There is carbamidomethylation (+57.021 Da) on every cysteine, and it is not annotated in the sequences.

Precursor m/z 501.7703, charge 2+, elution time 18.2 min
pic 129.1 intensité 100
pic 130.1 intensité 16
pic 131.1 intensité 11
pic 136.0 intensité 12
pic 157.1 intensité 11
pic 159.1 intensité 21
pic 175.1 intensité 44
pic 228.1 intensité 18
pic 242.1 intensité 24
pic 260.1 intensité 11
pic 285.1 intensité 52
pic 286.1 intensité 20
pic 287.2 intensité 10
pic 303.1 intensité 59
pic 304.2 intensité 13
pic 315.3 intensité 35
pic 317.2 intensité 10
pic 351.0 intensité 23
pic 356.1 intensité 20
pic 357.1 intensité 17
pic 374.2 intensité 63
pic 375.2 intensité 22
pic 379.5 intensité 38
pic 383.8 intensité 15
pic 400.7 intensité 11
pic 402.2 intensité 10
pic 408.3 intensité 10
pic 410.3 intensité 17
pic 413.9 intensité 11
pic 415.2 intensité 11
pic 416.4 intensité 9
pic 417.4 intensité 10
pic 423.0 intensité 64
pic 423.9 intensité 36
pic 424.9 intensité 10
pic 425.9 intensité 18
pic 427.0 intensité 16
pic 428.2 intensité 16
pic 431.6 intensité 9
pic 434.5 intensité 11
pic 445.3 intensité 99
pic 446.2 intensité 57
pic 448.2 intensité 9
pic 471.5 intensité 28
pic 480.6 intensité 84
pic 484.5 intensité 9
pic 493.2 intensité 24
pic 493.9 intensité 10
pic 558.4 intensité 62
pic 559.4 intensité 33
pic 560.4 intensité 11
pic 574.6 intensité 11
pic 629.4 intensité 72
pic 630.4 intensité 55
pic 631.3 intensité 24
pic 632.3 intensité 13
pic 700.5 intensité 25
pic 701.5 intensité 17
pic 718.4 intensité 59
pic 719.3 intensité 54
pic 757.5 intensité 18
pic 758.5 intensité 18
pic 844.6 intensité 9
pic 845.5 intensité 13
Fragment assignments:
y4 or b5 445.3
y6 629.4
y9 2+ 423.0
y3 or b4 374.2
y5 558.4
b3 or y2 303.1
b3-H2O or y2-H2O 285.1
y1 175.1
y8 2+ 379.5
y6 2+ 315.3
y7 or b8 700.5
y7 2+ 351.0
b1 159.1
b4-H2O 356.1
b2-H2O 228.1
y8 757.5
y1-H2O 157.1
y9 844.6
First choice: [Carbamyl]-DSGAAIAAKR - 0.85
Calculated mass: 1001.5254 Da
Precursor mass error: +0.6 ppm
Intensity explained: 42%
Bonds covered: 6 of 9
Precursor neutral mass: 1001.526 Da

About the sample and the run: The study's record names Rhizobium sp. Leaf68 and Sphingomonas sp. Leaf257. Proteolysis was carried out with trypsin. Spectra were recorded on Orbitrap Fusion using HCD fragmentation. Low-resolution MS/MS; allow 0.5 m/z on fragment masses.